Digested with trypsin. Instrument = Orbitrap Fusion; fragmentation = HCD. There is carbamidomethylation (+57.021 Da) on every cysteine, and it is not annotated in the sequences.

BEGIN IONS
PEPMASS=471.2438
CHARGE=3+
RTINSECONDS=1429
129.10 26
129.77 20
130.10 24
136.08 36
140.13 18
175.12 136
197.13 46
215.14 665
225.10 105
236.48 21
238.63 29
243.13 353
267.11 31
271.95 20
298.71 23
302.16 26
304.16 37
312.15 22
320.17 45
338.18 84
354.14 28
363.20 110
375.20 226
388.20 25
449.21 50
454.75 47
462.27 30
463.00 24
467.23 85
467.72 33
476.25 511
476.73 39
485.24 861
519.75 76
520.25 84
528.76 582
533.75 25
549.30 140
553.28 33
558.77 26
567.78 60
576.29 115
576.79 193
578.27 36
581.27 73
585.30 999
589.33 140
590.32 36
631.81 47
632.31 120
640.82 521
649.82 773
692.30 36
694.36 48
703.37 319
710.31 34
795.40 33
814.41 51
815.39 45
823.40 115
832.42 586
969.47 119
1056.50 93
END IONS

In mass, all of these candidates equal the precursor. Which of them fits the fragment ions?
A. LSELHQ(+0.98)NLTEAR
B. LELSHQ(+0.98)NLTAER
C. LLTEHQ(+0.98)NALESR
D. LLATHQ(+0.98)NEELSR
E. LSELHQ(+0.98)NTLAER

LELSHQ(+0.98)NLTAER, choice B. Totals of matched b and y ions: 11 for A, 16 for B, 2 for C, 2 for D and 10 for E.

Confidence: 0.98
Explained peaks: 175.12: y1+, 215.14: a2+, 225.10: internal SH, 238.63: y4++, 243.13: b2+, 267.11: internal HQ(+0.98), 304.16: y2+, 320.17: internal LSH-H2O, 338.18: internal LSH, 354.14: internal SHQ(+0.98), 375.20: y3+, 467.23: internal ELSH, 476.25: y4+, 476.73: y8-NH3++, 485.24: y8++, 519.75: y9-H2O++, 520.25: y9-NH3++, 528.76: y9++, 576.29: y10-H2O++, 576.79: y10-NH3++, 585.30: y10++, 589.33: y5+, 640.82: y11-H2O++, 649.82: y11++, 703.37: y6+, 795.40: a7+, 814.41: y7-H2O+, 815.39: y7-NH3+, 823.40: b7+, 832.42: y7+, 969.47: y8+, 1056.50: y9+